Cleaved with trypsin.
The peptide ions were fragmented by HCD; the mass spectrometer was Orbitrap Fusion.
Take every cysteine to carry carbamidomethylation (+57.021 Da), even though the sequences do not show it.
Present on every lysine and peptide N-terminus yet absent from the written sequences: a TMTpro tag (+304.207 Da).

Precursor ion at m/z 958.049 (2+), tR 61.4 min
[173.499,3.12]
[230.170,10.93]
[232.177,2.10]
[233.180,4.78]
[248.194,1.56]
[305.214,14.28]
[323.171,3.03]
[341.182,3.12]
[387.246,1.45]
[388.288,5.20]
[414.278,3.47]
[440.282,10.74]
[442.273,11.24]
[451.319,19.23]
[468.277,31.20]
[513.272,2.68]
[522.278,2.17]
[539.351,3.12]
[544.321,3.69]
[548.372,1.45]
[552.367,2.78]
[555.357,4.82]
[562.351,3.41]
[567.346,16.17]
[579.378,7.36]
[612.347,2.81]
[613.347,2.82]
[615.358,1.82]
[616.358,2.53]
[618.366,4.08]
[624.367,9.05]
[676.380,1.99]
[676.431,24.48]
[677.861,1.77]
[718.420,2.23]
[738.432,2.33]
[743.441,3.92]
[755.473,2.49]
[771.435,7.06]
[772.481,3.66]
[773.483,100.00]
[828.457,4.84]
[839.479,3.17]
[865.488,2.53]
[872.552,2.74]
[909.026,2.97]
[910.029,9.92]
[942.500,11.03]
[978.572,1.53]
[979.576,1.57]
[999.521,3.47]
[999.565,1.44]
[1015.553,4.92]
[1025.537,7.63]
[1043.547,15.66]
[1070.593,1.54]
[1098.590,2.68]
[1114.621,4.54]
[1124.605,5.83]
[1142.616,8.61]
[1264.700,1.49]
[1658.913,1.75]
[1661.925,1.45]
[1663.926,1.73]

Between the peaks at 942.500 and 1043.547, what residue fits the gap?
The two peaks differ by 101.047; this matches threonine (T), residue mass 101.048.

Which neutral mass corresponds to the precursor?
It comes to 1914.083 Da, via (m/z − 1.00728) × 2.

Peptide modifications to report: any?
No modifications to list.

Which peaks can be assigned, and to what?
{"y1": 451.319, "y2": 579.378, "y3": 676.431, "y4": 773.483, "y5": 872.552, "y7^2": 544.321, "b1": 468.277, "b2": 567.346, "b3": 624.367, "b4": 771.435, "b5": 828.457, "b6": 942.500, "b7": 1043.547, "b8": 1142.616, "y2-17": 562.351, "y4-18": 755.473, "b7-18": 1025.537, "b8-18": 1124.605, "a1": 440.282, "a2": 539.351, "a4": 743.441, "a7": 1015.553, "a8": 1114.621, "int(PPQ)": 323.171, "whole tag": 305.214}

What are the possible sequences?
YVGFGNTVPPQK
Probability correct: 0.99

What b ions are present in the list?
b1, b2, b3, b4, b5, b6, b7 and b8.

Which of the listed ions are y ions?
y1, y2, y3, y4, y5 and y7.